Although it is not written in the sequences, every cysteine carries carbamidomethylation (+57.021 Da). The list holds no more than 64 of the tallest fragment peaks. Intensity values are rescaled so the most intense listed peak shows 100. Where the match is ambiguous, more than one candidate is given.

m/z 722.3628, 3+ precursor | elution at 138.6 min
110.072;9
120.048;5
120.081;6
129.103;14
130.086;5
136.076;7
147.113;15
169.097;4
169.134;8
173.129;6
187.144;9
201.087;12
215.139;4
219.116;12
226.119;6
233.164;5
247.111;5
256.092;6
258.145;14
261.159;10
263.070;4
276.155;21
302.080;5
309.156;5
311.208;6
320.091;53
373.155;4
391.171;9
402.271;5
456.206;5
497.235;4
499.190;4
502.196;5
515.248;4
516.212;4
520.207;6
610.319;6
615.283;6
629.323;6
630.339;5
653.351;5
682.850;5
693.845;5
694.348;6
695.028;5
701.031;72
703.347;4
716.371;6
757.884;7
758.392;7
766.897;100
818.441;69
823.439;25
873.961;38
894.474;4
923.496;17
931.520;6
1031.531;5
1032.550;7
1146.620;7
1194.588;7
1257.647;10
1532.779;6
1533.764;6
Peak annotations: 147.113: y1, 276.155: y2, 894.474: y7, 1031.531: y8, 1194.588: y9, 682.850: y11(2+), 1532.779: y13, 766.897: y13(2+), 823.439: y14(2+), 873.961: y15(2+), 923.496: y16(2+), 320.091: b3, 520.207: b5, 129.103: y1-H2O, 130.086: y1-NH3, 258.145: y2-H2O, 757.884: y13-H2O(2+), 256.092: b3-CH4SO, 302.080: b3-H2O, 456.206: b5-CH4SO, 502.196: b5-H2O, 615.283: b6-H2O, 701.031: parent-CH4SO(3+), 169.097: PA internal, 187.144: TL-CO internal, 215.139: TL internal, 219.116: M[Oxidation]V-CO internal, 226.119: PAG internal, 247.111: M[Oxidation]V internal, 263.070: DM[Oxidation] internal, 110.072: immonium H, 120.081: immonium F, 136.076: immonium Y, 758.392: y13-H2O(2+) isotope
Rank 1: GDM[Oxidation]VTLPAGIYHRFTVDEK - 99%
Mods: oxidation on M3
Monoisotopic mass: 2164.0623 Da
Intensity explained: 68%
Organism: Homo sapiens
Precursor neutral mass: 2164.067 Da

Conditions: Organism(s): Homo sapiens. The sample: method: Q Exactive, LC-MS/MS. The digestion used trypsin. The spectra were recorded with HCD fragmentation.